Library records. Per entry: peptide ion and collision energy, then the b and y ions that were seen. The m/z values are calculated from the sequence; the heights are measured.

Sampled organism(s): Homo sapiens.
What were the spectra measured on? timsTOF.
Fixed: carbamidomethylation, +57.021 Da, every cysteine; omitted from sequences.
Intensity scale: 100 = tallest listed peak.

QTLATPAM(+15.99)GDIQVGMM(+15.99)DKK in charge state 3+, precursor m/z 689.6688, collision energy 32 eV
230.114 (38) [b2]
343.198 (55) [b3]
414.235 (42) [b4]
824.400 (26) [y7]
827.386 (86) [y15^2]
830.408 (19) [b8]
862.904 (67) [y16^2]
919.446 (100) [y17^2]

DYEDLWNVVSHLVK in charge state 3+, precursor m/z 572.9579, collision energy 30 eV
279.098 (19) [b2]
448.272 (93) [y8^2]
496.324 (44) [y4]
541.311 (63) [y9^2]
583.356 (39) [y5]
636.251 (100) [b5]
655.367 (60) [y11^2]
682.425 (66) [y6]
719.888 (100) [y12^2]
781.493 (53) [y7]
895.536 (87) [y8]
1081.615 (24) [y9]
1194.699 (38) [y10]

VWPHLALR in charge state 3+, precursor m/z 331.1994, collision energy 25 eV
305.195 (100) [y5^2]
359.240 (33) [y3]
472.324 (96) [y4]
609.383 (79) [y5]
706.436 (32) [y6]

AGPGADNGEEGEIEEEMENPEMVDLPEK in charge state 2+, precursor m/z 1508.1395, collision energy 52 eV
373.208 (95) [y3]
486.292 (69) [y4]
583.247 (48) [b7]
601.319 (100) [y5]
1057.523 (57) [y9]
1326.544 (59) [b14]

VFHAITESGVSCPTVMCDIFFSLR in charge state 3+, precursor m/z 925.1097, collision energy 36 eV
288.203 (87) [y2]
375.235 (52) [y3]
455.240 (42) [b4]
521.272 (67) [b10^2]
522.303 (34) [y4]
529.260 (68) [y8^2]
594.781 (39) [y9^2]
644.315 (34) [y10^2]
644.803 (60) [b12^2]
669.372 (100) [y5]
743.365 (63) [y12^2]
743.853 (76) [b14^2]
793.388 (46) [b15^2]
858.908 (46) [b16^2]
866.896 (75) [y14^2]
885.446 (21) [b8]
897.483 (36) [y7]
916.431 (38) [y15^2]
942.468 (39) [b9]
944.941 (83) [y16^2]
988.457 (54) [y17^2]
1041.536 (76) [b10]
1057.514 (44) [y8]
1188.554 (38) [y9]
1288.599 (20) [b12]
1485.723 (64) [y12]
1486.699 (26) [b14]
1585.768 (47) [b15]

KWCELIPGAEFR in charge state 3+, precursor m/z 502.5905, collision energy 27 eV
322.187 (43) [y2]
338.674 (100) [y6^2]
475.212 (28) [b3]
522.267 (37) [y4]
579.289 (15) [y5]
604.255 (54) [b4]
666.326 (30) [b11^2]
676.341 (93) [y6]
689.335 (36) [y11^2]
717.339 (69) [b5]
830.423 (14) [b6]

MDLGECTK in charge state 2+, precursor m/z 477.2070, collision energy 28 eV
247.075 (33) [b2]
408.191 (37) [y3]
537.234 (18) [y4]
546.223 (29) [b5]
594.255 (92) [y5]
706.253 (13) [b6]
707.339 (100) [y6]
822.366 (77) [y7]

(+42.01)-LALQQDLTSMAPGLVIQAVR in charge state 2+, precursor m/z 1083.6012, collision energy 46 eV
274.187 (85) [y2]
340.223 (65) [b3]
468.282 (72) [b4]
473.283 (43) [y4]
586.367 (56) [y5]
596.340 (54) [b5]
685.436 (46) [y6]
711.367 (40) [b6]
824.451 (45) [b7]
925.499 (100) [b8]
952.594 (73) [y9]
1012.531 (38) [b9]
1023.631 (89) [y10]
1154.671 (55) [y11]
1214.609 (34) [b11]
1241.703 (60) [y12]
1342.751 (65) [y13]
1455.835 (31) [y14]
1481.767 (42) [b14]
1570.862 (24) [y15]

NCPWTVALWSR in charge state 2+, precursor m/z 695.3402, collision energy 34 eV
275.081 (46) [b2]
372.134 (33) [b3]
448.230 (31) [y3]
558.213 (17) [b4]
561.314 (12) [y4]
632.352 (100) [y5]
659.261 (11) [b5]
731.420 (35) [y6]
829.366 (24) [b7]
832.468 (86) [y7]
942.450 (15) [b8]
1018.547 (34) [y8]
1115.600 (56) [y9]

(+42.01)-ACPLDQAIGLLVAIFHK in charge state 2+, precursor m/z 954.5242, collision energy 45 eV
274.086 (11) [b2]
284.172 (28) [y2]
371.138 (15) [b3]
431.240 (27) [y3]
484.222 (42) [b4]
544.324 (34) [y4]
599.249 (27) [b5]
615.361 (65) [y5]
714.430 (34) [y6]
727.308 (21) [b6]
798.345 (100) [b7]
827.514 (27) [y7]
911.429 (41) [b8]
940.598 (13) [y8]
968.451 (16) [b9]
997.619 (48) [y9]
1081.535 (27) [b10]
1110.703 (29) [y10]
1181.740 (19) [y11]
1194.619 (15) [b11]
1293.687 (20) [b12]
1309.799 (10) [y12]
1424.826 (18) [y13]
1537.910 (15) [y14]
1634.963 (12) [y15]

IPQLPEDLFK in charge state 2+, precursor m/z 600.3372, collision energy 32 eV
294.181 (54) [y2]
339.203 (39) [b3]
407.265 (17) [y3]
452.287 (41) [b4]
522.292 (29) [y4]
651.335 (44) [y5]
678.382 (40) [b6]
748.388 (100) [y6]
793.409 (51) [b7]
861.472 (39) [y7]
906.493 (15) [b8]
989.530 (37) [y8]
1053.562 (19) [b9]
1086.583 (24) [y9]

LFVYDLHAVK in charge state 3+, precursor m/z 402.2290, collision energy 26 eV
261.160 (58) [b2]
454.277 (81) [y4]
472.764 (100) [y8^2]
567.361 (75) [y5]
682.388 (42) [y6]
845.452 (26) [y7]
944.520 (31) [y8]